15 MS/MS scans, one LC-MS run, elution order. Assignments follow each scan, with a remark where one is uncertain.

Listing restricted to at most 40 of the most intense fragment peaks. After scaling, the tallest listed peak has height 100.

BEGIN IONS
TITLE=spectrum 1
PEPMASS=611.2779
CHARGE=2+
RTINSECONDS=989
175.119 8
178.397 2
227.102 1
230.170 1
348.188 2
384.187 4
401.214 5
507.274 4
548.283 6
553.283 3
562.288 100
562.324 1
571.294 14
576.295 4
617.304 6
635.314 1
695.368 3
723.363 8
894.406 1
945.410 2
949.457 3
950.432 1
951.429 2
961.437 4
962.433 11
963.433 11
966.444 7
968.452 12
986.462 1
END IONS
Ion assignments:
y1	175.12
y3	401.21
y4	548.28
b2	507.27
y3-NH3	384.19
y5-H3PO4	617.30
b3-H3PO4	576.30
b4-H3PO4	723.36
b6-H3PO4	949.46
precursor-H3PO4++	562.29
PE internal	227.10
Match: (+304.21)-SDS(+79.97)FPER - strong; or (+304.21)-S(+79.97)DSFPER - very weak
Elemental formula: C43[13C]7H78N11[15N]2O20P
Explained intensity: 65%
Order taken from the database: S1-D2, P5-E6

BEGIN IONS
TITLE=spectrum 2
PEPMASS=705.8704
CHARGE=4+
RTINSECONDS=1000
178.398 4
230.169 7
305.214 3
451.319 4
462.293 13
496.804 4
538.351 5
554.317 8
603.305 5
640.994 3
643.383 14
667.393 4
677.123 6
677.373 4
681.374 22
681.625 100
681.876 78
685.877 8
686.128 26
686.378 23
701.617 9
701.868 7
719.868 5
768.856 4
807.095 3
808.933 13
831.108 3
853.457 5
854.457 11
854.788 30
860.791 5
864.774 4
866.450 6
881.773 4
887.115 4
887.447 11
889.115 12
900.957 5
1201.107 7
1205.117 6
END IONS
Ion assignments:
y1	451.32
y2	538.35
y6++	496.80
y7++	554.32
b2++	462.29
b4++	603.31
precursor-H3PO4++++	681.37
Match: (+304.21)-WK(+304.21)S(+79.97)DYPM(+15.99)TDGQLRSK(+304.21) - moderate; or (+304.21)-WK(+304.21)SDY(+79.97)PM(+15.99)TDGQLRSK(+304.21) - very weak; or (+304.21)-WK(+304.21)SDYPM(+15.99)T(+79.97)DGQLRSK(+304.21) - very weak

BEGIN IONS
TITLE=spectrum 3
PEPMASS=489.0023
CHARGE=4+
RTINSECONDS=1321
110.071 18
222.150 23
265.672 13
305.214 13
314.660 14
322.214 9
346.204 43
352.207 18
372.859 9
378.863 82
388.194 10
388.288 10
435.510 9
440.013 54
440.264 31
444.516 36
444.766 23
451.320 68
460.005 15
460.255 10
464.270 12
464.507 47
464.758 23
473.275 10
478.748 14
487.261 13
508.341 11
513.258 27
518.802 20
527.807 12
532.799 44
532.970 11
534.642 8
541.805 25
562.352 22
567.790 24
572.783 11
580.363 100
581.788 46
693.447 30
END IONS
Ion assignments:
y1	451.32
y2	580.36
y3	693.45
b2++	314.66
b5++	478.75
y2-H2O	562.35
b2-H3PO4++	265.67
b3-H3PO4++	322.21
b6-H3PO4++	513.26
b7-H3PO4++	581.79
precursor-H3PO4++++	464.51
immonium H	110.07
intact tag	305.21
precursor-H3PO4++++ M+1	464.76
Match: (+304.21)-RS(+79.97)LTNS(+79.97)HLEK(+304.21) - strong
Elemental formula: C65[13C]14H137N19[15N]4O29P2
Explained intensity: 43%
Order taken from the database: R1-S2, L3-N5, S6-H7

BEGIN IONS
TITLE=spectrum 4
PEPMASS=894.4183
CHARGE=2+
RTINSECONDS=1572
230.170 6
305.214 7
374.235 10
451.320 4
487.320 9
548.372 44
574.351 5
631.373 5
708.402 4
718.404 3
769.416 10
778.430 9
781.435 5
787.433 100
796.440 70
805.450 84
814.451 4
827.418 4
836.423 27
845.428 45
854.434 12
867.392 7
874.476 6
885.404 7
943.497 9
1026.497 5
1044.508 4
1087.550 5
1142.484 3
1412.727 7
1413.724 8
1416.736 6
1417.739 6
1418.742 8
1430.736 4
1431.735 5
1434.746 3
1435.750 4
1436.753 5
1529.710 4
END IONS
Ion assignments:
y1	451.32
y2	548.37
y3	708.40
y4	805.45
y5-H3PO4	874.48
b2-H3PO4	487.32
b3-H3PO4	574.35
b4-H3PO4	631.37
b5-H3PO4	718.40
b8-H3PO4	1142.48
precursor-H3PO4++	845.43
precursor-H2O++	885.40
intact tag	305.21
Match: (+304.21)-S(+79.97)LSGSS(+79.97)PC(+57.02)PK(+304.21) - strong; or (+304.21)-SLS(+79.97)GSS(+79.97)PC(+57.02)PK(+304.21) - very weak
Elemental formula: C57[13C]14H122N14[15N]4O28P2S
Explained intensity: 39%
Order taken from the database: S1-S6

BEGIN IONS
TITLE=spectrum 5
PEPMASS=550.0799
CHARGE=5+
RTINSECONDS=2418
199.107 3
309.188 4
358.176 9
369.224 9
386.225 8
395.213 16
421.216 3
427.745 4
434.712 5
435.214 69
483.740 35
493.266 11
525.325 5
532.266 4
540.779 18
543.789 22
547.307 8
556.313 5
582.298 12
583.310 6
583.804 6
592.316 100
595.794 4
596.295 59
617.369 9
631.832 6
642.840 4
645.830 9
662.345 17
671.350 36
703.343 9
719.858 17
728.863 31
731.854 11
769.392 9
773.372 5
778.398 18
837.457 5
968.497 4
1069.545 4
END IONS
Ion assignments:
y3	369.22
y4	525.33
y7++	427.75
y8++	493.27
y9++	543.79
y10++	592.32
y10+++	395.21
y11++	642.84
y12++	671.35
y13++	728.86
y14++	778.40
b3++	358.18
b5++	435.21
b6++	483.74
b7++	532.27
b8++	596.30
b9++	645.83
b10++	703.34
b11++	731.85
y7-NH3	837.46
y8-NH3	968.50
y9-NH3	1069.55
y10-H2O++	583.31
y10-NH3++	583.80
y12-H2O++	662.35
y13-H2O++	719.86
y14-H2O++	769.39
b3-H3PO4	617.37
b3-H3PO4++	309.19
b5-H3PO4++	386.23
b8-H3PO4++	547.31
b12-H2O++	773.37
TP internal	199.11
Match: (+304.21)-SRS(+79.97)PGPPQVDGTPTMSLERPPR - moderate; or (+304.21)-S(+79.97)RSPGPPQVDGTPTMSLERPPR - very weak

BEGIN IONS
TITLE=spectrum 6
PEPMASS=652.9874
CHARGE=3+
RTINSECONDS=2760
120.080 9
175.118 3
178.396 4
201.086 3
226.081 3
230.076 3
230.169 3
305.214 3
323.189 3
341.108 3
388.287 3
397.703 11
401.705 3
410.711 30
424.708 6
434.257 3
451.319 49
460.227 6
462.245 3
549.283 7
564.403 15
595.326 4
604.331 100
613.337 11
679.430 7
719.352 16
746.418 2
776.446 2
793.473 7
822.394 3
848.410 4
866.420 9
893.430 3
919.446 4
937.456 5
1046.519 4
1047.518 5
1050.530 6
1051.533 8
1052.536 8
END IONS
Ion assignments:
y1	451.32
y2	564.40
y3	679.43
y4	793.47
b1	434.26
b2	549.28
y4-NH3	776.45
b4-H3PO4	719.35
b5-H3PO4	866.42
b6-H3PO4	937.46
immonium F	120.08
intact tag	305.21
Match: (+304.21)-EDTS(+79.97)FAENDIK(+304.21) - moderate; or (+304.21)-EDT(+79.97)SFAENDIK(+304.21) - very weak

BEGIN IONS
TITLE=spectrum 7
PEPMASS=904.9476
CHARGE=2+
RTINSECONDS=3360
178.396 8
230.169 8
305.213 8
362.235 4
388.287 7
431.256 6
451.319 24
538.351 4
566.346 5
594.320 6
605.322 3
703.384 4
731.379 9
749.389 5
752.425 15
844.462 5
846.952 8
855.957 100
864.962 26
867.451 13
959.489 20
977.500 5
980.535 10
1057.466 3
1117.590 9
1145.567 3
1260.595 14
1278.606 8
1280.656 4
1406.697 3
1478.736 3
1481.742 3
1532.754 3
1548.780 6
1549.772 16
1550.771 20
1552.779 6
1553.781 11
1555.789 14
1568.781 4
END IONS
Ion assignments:
y1	451.32
y2	566.35
y3	752.43
y4	867.45
y5	980.54
y6	1117.59
y7	1280.66
b1	362.24
b6	1057.47
b2-H3PO4	431.26
b3-H3PO4	594.32
b4-H3PO4	731.38
b5-H3PO4	844.46
b6-H3PO4	959.49
b7-H3PO4	1145.57
b8-H3PO4	1260.60
precursor-H3PO4++	855.96
intact tag	305.21
Match: (+304.21)-GS(+79.97)YHLDWDK(+304.21) - very strong
Elemental formula: C67[13C]14H120N15[15N]4O25P
Explained intensity: 60%
Order taken from the database: none

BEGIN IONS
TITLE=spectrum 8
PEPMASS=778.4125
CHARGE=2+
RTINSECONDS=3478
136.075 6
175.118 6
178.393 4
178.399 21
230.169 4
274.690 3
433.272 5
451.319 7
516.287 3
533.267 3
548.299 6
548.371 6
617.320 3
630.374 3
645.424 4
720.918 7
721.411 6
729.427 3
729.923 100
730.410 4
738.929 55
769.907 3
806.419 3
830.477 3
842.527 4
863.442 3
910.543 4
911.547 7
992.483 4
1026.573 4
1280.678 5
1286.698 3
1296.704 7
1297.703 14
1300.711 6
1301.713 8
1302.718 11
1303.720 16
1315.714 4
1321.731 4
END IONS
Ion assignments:
y1	175.12
y4	516.29
b1	433.27
b2	548.30
y8-H3PO4	910.54
b3-H3PO4	617.32
b4-H3PO4	730.41
precursor-H3PO4++	729.43
precursor-NH3++	769.91
Match: (+304.21)-QDS(+79.97)LVINLNR - strong
Elemental formula: C57[13C]7H112N17[15N]2O23P
Explained intensity: 10%
Order taken from the database: S3-I6, N7-N9

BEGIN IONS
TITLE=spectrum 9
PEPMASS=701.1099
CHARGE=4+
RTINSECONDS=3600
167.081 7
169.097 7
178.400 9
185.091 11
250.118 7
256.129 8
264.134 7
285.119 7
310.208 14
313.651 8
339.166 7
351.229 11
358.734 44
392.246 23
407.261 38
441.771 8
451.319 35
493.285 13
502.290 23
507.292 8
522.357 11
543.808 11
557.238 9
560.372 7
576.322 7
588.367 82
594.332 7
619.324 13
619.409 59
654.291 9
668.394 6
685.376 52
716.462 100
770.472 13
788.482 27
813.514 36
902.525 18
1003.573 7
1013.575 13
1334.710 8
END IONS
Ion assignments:
y1	451.32
y2	522.36
y3	619.41
y3++	310.21
y4	716.46
y4++	358.73
y5	813.51
y5++	407.26
b1	392.25
b3	588.37
b5	788.48
b6	902.53
b7	1003.57
b10	1334.71
y6-H3PO4++	441.77
y7-H3PO4	1013.58
y7-H3PO4++	507.29
y11-H3PO4++	685.38
b5-H2O	770.47
a3	560.37
PA internal	169.10
PAS internal	256.13
Match: (+304.21)-SPVLSNTTTEPASTMS(+79.97)PPPAK(+304.21) - very strong
Elemental formula: C106[13C]14H200N25[15N]4O42PS
Explained intensity: 78%
Order taken from the database: P2-V3, L4-S5, T8-E10, P11-S16

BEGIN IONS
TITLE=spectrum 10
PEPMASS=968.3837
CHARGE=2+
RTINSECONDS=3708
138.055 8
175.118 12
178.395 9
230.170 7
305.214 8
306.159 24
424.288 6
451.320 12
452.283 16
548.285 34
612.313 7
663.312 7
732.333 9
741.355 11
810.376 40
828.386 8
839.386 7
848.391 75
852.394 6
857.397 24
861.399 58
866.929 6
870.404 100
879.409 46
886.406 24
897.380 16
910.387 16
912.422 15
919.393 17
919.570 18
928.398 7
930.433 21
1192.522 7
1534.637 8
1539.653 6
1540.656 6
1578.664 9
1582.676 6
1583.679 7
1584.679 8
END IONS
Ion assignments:
y1	175.12
y2	306.16
y4	548.29
y5	663.31
b1	452.28
b2	612.31
b3	741.36
y6-H3PO4	732.33
y8-H3PO4	930.43
b4-H3PO4	810.38
a1	424.29
precursor-H3PO4++	919.39
intact tag	305.21
Match: (+304.21)-FC(+57.02)ES(+79.97)PTS(+79.97)DLEMR - strong; or (+304.21)-FC(+57.02)ES(+79.97)PT(+79.97)SDLEMR - very weak
Elemental formula: C68[13C]7H121N17[15N]2O32P2S2
Explained intensity: 29%
Order taken from the database: S4-S7, L9-E10

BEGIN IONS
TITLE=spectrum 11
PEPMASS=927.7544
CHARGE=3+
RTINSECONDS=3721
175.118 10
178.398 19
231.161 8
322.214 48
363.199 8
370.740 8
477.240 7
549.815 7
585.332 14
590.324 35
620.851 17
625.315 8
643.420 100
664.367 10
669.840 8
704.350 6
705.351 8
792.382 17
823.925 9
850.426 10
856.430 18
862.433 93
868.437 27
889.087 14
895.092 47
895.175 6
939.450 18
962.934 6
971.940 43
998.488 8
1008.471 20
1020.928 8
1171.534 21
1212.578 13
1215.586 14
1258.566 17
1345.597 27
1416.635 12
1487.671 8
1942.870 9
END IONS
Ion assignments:
y1	175.12
y3	363.20
y4	477.24
y5	590.32
y6	705.35
y7	792.38
y8	939.45
y19++	1020.93
b1++	231.16
b10++	669.84
y9-H3PO4	1008.47
y10-H3PO4	1171.53
y11-H3PO4	1258.57
y12-H3PO4	1345.60
y13-H3PO4	1416.64
y14-H3PO4	1487.67
y19-H3PO4	1942.87
y19-H3PO4++	971.94
b3-H3PO4	643.42
b3-H3PO4++	322.21
b4-H3PO4++	370.74
b8-H3PO4++	549.82
b9-H3PO4++	585.33
b9-H2O++	625.32
b10-H3PO4++	620.85
b11-H3PO4++	664.37
b11-H2O++	704.35
precursor-H3PO4+++	895.09
Match: (+304.21)-RLS(+79.97)PPSSSAASSYS(+79.97)FSDLNSTR - very strong
Elemental formula: C105[13C]7H180N30[15N]2O46P2
Explained intensity: 70%
Order taken from the database: L2-S3, P4-A10, S11-S14, S20-T21

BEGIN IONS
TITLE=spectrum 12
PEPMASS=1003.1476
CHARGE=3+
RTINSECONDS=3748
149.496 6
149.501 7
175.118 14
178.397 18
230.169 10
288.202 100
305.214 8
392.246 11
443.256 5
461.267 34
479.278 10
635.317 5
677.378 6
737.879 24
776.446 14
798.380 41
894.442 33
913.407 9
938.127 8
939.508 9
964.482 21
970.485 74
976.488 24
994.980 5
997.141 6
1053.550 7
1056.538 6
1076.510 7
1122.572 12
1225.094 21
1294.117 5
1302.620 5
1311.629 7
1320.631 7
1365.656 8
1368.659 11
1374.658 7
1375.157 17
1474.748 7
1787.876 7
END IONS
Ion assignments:
y1	175.12
y2	288.20
y5	635.32
y6	798.38
y7	913.41
y9	1474.75
y9++	737.88
y12	1787.88
y12++	894.44
b1	392.25
b2	479.28
b4	677.38
b5	776.45
b6	939.51
b7	1053.55
b2-H2O	461.27
b8-H3PO4	1122.57
b14-H3PO4++	1056.54
b18-H3PO4++	1311.63
precursor-H3PO4+++	970.49
precursor-H2O+++	997.14
intact tag	305.21
Match: (+304.21)-SSPTVYNS(+79.97)PTDK(+304.21)EDYMTDLR - very strong
Elemental formula: C114[13C]14H202N27[15N]4O47PS
Explained intensity: 70%
Order taken from the database: P3-T4, P9-D11, K12-E13, M16-D18

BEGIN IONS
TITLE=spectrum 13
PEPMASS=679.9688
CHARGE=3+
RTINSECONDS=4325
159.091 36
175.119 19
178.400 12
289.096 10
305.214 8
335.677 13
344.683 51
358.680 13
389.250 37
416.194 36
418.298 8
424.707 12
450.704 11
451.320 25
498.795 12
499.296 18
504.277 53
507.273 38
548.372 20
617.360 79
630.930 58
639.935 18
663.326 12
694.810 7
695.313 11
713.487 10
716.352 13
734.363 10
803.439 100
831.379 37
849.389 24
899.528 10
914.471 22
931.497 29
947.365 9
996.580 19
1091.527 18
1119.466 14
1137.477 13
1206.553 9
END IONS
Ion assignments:
y1	175.12
y3	389.25
y4	504.28
y5	617.36
y6	803.44
y7	931.50
y8	1091.53
y9	1206.55
b2	507.27
b6	947.37
y7-NH3	914.47
b4-H3PO4	663.33
b5-H3PO4	734.36
b6-H3PO4	849.39
b8-H3PO4	1137.48
C(+57.02)Q internal	289.10
immonium W	159.09
intact tag	305.21
Match: (+304.21)-SDS(+79.97)SADC(+57.02)QWLDTLR - weak; or (+304.21)-SDSS(+79.97)ADC(+57.02)QWLDTLR - weak

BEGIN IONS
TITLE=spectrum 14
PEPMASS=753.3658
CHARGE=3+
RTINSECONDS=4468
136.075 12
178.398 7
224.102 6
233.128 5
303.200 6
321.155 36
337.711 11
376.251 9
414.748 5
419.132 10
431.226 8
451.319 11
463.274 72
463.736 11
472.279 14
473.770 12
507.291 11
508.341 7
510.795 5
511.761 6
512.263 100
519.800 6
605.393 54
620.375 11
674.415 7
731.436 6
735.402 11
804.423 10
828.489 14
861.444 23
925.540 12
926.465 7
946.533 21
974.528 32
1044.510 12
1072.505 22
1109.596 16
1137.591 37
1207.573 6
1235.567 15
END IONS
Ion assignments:
y1	451.32
y2	508.34
y3	605.39
y3++	303.20
y6	926.47
y6++	463.74
y7++	512.26
b1	376.25
b2	507.29
b3	620.38
b4	735.40
b7	1072.51
b8	1235.57
y4-H3PO4	674.42
y4-H3PO4++	337.71
y5-H3PO4	731.44
y6-H3PO4	828.49
y6-H3PO4++	414.75
y7-H3PO4	925.54
y7-H3PO4++	463.27
b5-H3PO4	804.42
b6-H3PO4	861.44
b7-H3PO4	974.53
b8-H3PO4	1137.59
a7	1044.51
a8	1207.57
PPGS(+79.97) internal	419.13
GIYP internal	431.23
immonium Y	136.08
Match: (+304.21)-AMLDS(+79.97)GIYPPGS(+79.97)PGK(+304.21) - very strong
Elemental formula: C82[13C]14H156N18[15N]4O33P2S
Explained intensity: 81%
Order taken from the database: S5-I7, P10-S12

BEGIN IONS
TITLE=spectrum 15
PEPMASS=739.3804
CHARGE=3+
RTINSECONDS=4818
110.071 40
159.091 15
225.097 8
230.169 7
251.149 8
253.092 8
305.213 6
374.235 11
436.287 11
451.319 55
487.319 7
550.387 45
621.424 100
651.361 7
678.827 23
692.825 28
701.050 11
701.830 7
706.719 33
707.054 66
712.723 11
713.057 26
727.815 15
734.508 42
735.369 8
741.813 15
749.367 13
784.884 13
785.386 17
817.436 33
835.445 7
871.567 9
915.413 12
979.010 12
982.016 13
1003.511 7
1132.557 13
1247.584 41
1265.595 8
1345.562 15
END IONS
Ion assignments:
y1	451.32
y2	550.39
y3	621.42
y4	734.51
y5	871.57
y5++	436.29
y8++	651.36
b5	915.41
b8	1345.56
b9++	741.81
b2-H3PO4	487.32
b5-H3PO4	817.44
b6-H3PO4	1003.51
b7-H3PO4	1132.56
b8-H3PO4	1247.58
b9-H3PO4++	692.83
b10-H3PO4++	749.37
b11-H3PO4++	784.88
precursor-H3PO4+++	706.72
DH-CO internal	225.10
HL internal	251.15
DH internal	253.09
immonium H	110.07
immonium W	159.09
intact tag	305.21
precursor-H3PO4+++ M+1	707.05
b11-H3PO4++ M+1	785.39
Match: (+304.21)-S(+79.97)LTNDWEDHLAVK(+304.21) - very strong
Elemental formula: C83[13C]14H153N20[15N]4O32P
Explained intensity: 81%
Order taken from the database: S1-D5, W6-D8

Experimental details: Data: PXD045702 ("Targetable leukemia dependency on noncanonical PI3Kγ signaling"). Species of origin: Homo sapiens. Protease for the digest: trypsin. Fragmentation: HCD; instrument: Orbitrap Fusion Lumos.